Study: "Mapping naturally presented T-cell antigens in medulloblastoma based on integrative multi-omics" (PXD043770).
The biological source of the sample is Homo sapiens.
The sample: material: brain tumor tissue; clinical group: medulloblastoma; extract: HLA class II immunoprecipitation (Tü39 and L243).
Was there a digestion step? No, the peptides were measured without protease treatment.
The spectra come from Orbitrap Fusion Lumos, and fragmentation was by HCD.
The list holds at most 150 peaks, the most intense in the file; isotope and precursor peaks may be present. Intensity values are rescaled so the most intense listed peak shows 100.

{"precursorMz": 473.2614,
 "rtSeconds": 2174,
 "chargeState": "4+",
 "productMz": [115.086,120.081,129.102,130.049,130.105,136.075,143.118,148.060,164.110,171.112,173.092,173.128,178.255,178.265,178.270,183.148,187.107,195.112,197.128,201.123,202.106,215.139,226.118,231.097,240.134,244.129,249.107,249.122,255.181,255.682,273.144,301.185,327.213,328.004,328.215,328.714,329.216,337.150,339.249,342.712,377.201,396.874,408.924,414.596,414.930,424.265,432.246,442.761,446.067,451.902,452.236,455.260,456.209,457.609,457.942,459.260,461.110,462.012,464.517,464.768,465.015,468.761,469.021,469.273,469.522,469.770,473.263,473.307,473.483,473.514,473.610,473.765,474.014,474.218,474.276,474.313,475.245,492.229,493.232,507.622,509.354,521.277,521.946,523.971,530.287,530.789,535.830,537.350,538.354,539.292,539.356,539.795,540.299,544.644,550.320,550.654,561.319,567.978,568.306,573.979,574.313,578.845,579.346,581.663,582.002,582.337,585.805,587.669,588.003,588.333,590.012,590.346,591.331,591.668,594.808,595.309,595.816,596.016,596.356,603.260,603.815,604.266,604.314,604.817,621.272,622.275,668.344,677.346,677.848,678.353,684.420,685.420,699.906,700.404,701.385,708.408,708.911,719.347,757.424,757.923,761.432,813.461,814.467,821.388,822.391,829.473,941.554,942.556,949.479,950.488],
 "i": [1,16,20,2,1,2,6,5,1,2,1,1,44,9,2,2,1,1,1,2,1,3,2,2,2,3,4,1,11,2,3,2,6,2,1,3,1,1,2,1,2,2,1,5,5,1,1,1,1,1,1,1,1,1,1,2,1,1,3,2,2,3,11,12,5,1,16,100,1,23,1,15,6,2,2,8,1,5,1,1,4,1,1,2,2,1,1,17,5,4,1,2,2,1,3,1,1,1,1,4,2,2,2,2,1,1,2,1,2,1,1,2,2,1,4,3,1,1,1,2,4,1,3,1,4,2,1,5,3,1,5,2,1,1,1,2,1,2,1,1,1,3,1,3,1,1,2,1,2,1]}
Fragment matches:
148.060,y1
249.107,y2
377.201,y3
492.229,y4
621.272,y5
821.388,y7
949.479,y8
475.245,y8++
539.292,y9++
603.815,y10++
677.346,y11++
451.902,y11+++
521.946,y13+++
573.979,y14+++
171.112,b2
327.213,b3
164.110,b3++
424.265,b4
537.350,b5
684.420,b6
342.712,b6++
813.461,b7
941.554,b8
578.845,b10++
699.906,b12++
757.424,b13++
581.663,b15+++
130.049,y1-H2O
231.097,y2-H2O
474.218,y4-H2O
603.260,y5-H2O
530.287,y9-H2O++
594.808,y10-H2O++
668.344,y11-H2O++
143.118,a2
509.354,a5
468.761,parent-H2O++++
473.263,parent++++
329.216,internal-KSL
120.081,immonium F
328.215,b3 13C
452.236,y11+++ 13C
473.514,parent++++ 13C
473.765,parent++++ 13C2
474.014,parent++++ 13C3
493.232,y4 13C
530.789,y9-H2O++ 13C
538.354,b5 13C
539.356,b5 13C2
539.795,y9++ 13C
540.299,y9++ 13C2
574.313,y14+++ 13C
579.346,b10++ 13C
582.002,b15+++ 13C
582.337,b15+++ 13C2
595.309,y10-H2O++ 13C
595.816,y10-H2O++ 13C2
604.266,y5-H2O 13C
604.314,y10++ 13C
604.817,y10++ 13C2
622.275,y5 13C
677.848,y11++ 13C
678.353,y11++ 13C2
685.420,b6 13C
700.404,b12++ 13C
757.923,b13++ 13C
814.467,b7 13C
822.391,y7 13C
942.556,b8 13C
950.488,y8 13C
Likeliest peptide: GLRPLFEKKSLEDKTE (90%)
Formula: C84H140N22O27
Theoretical neutral mass: 1889.0258 Da
Bonds covered: 14 of 15
From protein: Prothrombin (F2, P00734)
Taxon: Homo sapiens
Neutral mass: 1889.016 Da
Order not fixed by the main ion series: G1-L2